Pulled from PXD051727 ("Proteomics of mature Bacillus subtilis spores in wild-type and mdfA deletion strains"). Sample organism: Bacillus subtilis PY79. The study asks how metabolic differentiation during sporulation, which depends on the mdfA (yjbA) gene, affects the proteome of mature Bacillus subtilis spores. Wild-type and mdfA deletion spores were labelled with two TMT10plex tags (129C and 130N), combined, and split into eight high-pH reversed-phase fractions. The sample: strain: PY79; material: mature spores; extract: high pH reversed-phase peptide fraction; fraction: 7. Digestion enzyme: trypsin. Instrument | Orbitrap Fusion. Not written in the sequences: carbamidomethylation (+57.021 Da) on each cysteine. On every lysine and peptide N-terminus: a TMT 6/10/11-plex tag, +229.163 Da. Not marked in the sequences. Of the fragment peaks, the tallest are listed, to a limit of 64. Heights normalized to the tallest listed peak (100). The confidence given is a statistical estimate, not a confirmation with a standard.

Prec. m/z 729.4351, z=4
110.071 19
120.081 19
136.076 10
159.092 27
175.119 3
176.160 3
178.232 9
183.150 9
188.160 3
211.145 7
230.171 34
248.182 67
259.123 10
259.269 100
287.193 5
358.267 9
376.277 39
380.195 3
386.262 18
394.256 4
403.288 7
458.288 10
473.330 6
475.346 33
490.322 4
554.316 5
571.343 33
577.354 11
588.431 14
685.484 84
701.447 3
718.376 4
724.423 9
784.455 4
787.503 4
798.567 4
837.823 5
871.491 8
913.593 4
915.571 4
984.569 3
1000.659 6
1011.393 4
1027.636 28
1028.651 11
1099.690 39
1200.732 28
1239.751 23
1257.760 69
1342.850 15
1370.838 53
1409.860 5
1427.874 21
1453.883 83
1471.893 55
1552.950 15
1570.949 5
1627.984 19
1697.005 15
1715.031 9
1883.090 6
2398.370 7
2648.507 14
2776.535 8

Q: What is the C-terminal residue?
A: Lysine (K)

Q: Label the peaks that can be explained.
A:
  376.277 y1
  475.346 y2
  588.431 y3
  685.484 y4
  798.567 y5
  913.593 y6
  787.503 b3
  394.256 b3++
  915.571 b4
  458.288 b4++
  1028.651 b5
  1099.690 b6
  1200.732 b7
  1257.760 b8
  1370.838 b9
  1471.893 b10
  1570.949 b11
  1627.984 b12
  1715.031 b13
  358.267 y1-H2O
  1239.751 b8-H2O
  1453.883 b10-H2O
  1552.950 b11-H2O
  1697.005 b13-H2O
  1883.090 b14-H2O
  1000.659 a5
  1342.850 a9
  183.150 int LP-CO
  211.145 int LP
  159.092 imm. W
  230.171 tag ion

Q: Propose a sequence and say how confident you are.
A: KAEQIATGLTVGSWTDLPLVK - 0.99

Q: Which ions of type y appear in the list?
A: y1, y2, y3, y4, y5 and y6.